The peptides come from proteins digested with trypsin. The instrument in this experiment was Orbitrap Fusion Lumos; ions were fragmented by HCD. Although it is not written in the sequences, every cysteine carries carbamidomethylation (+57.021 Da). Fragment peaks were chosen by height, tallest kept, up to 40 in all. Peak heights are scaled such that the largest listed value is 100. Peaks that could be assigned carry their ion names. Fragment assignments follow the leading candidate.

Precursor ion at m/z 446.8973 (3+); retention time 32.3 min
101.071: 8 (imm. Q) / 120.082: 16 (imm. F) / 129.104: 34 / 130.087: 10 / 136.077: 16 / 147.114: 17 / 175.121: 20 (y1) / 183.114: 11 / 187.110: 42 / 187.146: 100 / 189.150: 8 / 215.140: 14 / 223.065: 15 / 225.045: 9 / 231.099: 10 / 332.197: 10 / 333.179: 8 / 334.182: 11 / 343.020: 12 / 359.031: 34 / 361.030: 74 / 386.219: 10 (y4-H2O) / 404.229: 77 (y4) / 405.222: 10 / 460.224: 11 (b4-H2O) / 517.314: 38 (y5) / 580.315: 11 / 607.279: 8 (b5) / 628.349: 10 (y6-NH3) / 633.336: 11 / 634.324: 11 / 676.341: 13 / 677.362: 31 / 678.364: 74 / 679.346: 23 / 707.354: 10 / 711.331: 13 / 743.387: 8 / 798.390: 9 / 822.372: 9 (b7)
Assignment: KDFSQ[Deamidated]SQLGTAR [very likely, 85%]
Modified residues: deamidation on Q5 | Molecular formula: C56H91N17O21 | Error: +9.3 ppm | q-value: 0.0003 | Precursor neutral mass: 1337.670 Da